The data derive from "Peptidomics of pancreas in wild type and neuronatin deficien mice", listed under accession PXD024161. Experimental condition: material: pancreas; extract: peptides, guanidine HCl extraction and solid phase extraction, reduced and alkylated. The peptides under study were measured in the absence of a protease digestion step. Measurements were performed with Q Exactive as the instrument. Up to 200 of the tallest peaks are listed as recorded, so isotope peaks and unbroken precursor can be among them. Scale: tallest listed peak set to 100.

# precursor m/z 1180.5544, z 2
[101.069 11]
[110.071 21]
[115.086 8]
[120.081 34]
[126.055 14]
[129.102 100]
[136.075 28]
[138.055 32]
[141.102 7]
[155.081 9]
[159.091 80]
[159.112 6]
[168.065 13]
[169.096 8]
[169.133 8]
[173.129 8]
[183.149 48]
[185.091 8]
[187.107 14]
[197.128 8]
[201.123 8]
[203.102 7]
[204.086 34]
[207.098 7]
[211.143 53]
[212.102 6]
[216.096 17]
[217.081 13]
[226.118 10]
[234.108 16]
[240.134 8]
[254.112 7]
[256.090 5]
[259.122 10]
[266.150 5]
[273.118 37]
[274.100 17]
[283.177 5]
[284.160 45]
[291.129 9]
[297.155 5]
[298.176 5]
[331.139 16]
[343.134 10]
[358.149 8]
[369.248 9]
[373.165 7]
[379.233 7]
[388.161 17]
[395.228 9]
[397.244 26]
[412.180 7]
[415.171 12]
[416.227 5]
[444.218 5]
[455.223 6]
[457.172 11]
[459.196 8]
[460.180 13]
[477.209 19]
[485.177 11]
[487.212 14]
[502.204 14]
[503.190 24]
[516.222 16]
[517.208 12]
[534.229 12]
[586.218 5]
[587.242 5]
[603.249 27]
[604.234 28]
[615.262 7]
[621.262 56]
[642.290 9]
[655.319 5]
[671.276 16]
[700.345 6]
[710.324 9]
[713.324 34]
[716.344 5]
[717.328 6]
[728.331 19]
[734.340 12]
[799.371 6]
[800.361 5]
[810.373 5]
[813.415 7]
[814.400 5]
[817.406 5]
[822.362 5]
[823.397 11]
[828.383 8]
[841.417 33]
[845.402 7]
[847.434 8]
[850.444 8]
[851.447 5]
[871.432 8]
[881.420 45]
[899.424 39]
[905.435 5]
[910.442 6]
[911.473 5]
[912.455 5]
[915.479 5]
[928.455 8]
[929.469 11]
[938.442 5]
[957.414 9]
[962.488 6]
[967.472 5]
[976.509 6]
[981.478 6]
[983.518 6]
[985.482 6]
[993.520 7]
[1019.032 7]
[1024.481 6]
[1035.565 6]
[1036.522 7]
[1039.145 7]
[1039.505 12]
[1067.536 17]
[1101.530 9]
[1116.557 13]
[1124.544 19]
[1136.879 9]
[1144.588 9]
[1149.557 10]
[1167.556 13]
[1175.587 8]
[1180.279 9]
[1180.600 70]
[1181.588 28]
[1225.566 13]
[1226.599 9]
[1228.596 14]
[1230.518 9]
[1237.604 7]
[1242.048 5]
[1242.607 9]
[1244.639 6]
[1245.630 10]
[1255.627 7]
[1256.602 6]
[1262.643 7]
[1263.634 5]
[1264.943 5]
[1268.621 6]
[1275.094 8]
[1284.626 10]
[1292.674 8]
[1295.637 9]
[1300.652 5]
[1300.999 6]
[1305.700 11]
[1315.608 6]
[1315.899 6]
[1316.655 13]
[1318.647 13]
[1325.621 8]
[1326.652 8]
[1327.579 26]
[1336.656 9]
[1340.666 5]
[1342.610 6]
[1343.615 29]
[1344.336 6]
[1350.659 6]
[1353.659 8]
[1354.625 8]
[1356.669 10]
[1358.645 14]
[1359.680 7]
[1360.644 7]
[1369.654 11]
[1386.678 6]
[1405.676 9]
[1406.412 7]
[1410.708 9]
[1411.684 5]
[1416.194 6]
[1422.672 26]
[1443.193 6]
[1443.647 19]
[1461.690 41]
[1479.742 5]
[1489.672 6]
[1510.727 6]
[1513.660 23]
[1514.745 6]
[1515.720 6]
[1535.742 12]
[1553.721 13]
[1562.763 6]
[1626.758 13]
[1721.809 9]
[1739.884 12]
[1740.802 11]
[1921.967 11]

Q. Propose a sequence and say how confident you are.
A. SVPLPSSC(cam)APAGTQC(cam)LISGWGNT
Probability correct: 99%
Alternatives: nothing close

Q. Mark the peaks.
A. 159.091 imm. W, 621.262 y6, 881.420 b9-H2O, 284.160 b3, 1461.690 y14, 899.424 b9, 273.118 y3-H2O, 604.234 y6-NH3, 603.249 y6-H2O, 397.244 b4, 503.190 internal-PSSC(cam)A, 1513.660 b15, 1124.544 b12, 477.209 y4, 1443.647 y14-H2O, 274.100 y3-NH3, 388.161 internal-SGWG, 216.096 y2-H2O, 1067.536 b11, 234.108 y2, 331.139 internal-SGW, 516.222 y5-H2O, 187.107 b2, 1626.758 b16, 217.081 y2-NH3, 1225.566 b13, 460.180 y4-NH3, 517.208 y5-NH3, 534.229 y5, 734.340 y7, 415.171 internal-GWGN, 226.118 internal-PAG, 395.228 internal-PLPS, 1721.809 b17-H2O, 369.248 a4, 291.129 y3, 642.290 internal-PLPSSC(cam), 847.434 y8, 1353.659 b14, 358.149 internal-WGN, 169.096 b2-H2O, 459.196 y4-H2O, 828.383 b8, 240.134 internal-APA, 871.432 a9, 379.233 b4-H2O, 159.112 a2, 455.223 internal-PAGTQ, 717.328 y7-NH3, 716.344 y7-H2O, 298.176 internal-LPS, 810.373 b8-H2O, 266.150 b3-H2O, 297.155 internal-APAG

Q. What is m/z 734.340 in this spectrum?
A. mz=734.340; ion=y7; description=the last 7 residues (ISGWGNT), charge 1+

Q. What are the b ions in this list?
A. b2, b3, b4, b8, b9, b11, b12, b13, b14, b15 and b16.

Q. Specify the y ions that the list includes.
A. y2, y3, y4, y5, y6, y7, y8 and y14.